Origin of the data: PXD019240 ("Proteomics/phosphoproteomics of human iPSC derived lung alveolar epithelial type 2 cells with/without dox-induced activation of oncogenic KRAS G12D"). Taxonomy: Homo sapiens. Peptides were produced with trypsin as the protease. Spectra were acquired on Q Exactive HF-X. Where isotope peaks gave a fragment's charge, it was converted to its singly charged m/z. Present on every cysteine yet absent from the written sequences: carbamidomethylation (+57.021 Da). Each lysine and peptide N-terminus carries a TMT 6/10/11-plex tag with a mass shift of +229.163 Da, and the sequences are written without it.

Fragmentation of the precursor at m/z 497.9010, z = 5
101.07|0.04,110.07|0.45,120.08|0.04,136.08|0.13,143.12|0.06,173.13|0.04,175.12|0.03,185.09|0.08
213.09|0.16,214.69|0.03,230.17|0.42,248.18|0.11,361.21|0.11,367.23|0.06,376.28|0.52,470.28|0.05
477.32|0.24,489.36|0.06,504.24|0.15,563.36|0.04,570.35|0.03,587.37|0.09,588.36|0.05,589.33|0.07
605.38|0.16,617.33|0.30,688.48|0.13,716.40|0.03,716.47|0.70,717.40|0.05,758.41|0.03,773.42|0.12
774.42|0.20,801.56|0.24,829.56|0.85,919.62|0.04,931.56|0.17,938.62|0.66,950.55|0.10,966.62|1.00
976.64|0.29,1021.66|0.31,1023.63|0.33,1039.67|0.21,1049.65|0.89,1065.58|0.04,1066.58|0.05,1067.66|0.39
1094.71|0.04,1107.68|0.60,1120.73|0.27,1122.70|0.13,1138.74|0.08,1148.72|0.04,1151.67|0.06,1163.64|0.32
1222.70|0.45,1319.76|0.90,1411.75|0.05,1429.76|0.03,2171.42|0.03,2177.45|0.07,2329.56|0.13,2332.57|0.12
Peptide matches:
1. KEIHTVPDMGKWK, 99%
Chemical formula: C103[13C]16H193N23[15N]4O27S; Precursor mass error: -0.5 ppm; Species: Homo sapiens; Stretches of unproven order: K1-E2, K11-W12
Identified fragments: 110.07 immonium H, 185.09 int PD-CO, 213.09 int PD, 230.17 cleaved tag, 376.28 y1+, 688.48 a2+, 716.47 b2+, 758.41 int PDMGK, 801.56 a3+, 829.56 b3+, 919.62 y3+, 938.62 a4+, 966.62 b4+, 976.64 y4+, 1039.67 a5+, 1049.65 b5-H2O+, 1067.66 b5+, 1107.68 y5+, 1148.72 b6-H2O+, 1222.70 y6+, 1319.76 y7+